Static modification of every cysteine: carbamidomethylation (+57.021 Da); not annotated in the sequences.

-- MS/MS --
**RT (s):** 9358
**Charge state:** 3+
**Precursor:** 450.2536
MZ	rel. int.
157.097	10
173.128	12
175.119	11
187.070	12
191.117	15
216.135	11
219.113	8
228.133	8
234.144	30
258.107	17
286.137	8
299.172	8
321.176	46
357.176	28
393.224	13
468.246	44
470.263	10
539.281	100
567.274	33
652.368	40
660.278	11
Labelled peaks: 539.281 = y5, 321.176 = y3, 468.246 = y4, 652.368 = y6, 567.274 = b6-NH3, 234.144 = y2, 357.176 = b4, 258.107 = int. GEA, 191.117 = int. AF-CO, 187.070 = int. GE, 216.135 = y2-H2O, 470.263 = b5, 157.097 = b2, 228.133 = int. LN, 219.113 = int. AF, 299.172 = int. ALN, 286.137 = b3
Best hit: VGEALNLLAFSSK
Posterior probability: 99%
Mods: none
Elemental formula: C61H101N15O19
Monoisotopic mass: 1347.7398 Da
Precursor mass error: -0.6 ppm
Observed mass: 1347.739 Da
Stretches of unproven order: V1-G2, N6-L7, S12-K13

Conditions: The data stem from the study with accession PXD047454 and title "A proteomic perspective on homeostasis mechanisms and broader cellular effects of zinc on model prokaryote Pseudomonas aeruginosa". The sample comes from Pseudomonas aeruginosa PAO1. Proteomic study of how zinc availability affects Pseudomonas aeruginosa, comparing cultures grown in M9 minimal medium with or without 14.2 µM added Zn2+. Strain MPAO1 and a cntM knockout unable to make the zinc-complexing metabolite pseudopaline were used, with biological triplicates analysed by both DDA and DIA. Protein cleavage by trypsin. Acquisition was done on Q Exactive.